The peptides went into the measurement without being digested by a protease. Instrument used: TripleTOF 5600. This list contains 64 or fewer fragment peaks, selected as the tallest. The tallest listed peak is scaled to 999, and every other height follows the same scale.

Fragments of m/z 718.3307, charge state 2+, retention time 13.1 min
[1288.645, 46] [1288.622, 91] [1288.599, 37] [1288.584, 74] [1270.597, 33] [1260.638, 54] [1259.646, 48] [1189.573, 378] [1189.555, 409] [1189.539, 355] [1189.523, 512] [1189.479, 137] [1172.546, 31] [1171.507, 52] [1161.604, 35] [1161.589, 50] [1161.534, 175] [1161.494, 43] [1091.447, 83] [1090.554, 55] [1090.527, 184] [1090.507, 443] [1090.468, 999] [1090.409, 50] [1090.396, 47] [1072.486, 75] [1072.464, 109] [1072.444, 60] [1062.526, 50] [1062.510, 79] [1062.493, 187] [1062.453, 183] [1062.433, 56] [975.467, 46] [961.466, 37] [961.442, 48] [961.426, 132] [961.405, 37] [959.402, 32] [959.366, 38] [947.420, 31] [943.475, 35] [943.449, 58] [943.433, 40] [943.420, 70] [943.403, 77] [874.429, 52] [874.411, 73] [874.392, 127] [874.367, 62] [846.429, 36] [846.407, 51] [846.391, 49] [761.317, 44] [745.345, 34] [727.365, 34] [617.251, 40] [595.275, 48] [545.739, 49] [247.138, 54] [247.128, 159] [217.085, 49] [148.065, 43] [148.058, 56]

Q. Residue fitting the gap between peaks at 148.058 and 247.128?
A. The gap is 99.070, which matches valine (V), residue mass 99.068.

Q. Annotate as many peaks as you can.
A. y1 +E at 148.058 | y2 +V at 247.128 | y10 at 1090.527 | b2 +DT at 217.085 | b5 +EDR at 617.251 | b7 +SG at 761.317 | b8 +L at 874.392 | b9 +S at 961.426 | b10 +E at 1090.468 | b10++ at 545.739 | b11 +V at 1189.539 | b11++ at 595.275 | b12 +V at 1288.599 | b9-H2O at 943.420 | b10-H2O at 1072.464 | b11-H2O at 1171.507 | b12-H2O at 1270.597 | a11 at 1161.534

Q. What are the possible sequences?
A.
1. DTEDRSGLSEVVE - 0.99

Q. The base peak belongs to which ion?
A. Identity of m/z 1090.468: b10 - the first 10 residues (DTEDRSGLSE), charge 1+.

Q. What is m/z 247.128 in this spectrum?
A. What appears at m/z 247.128 is y2, namely the last 2 residues (VE), charge 1+.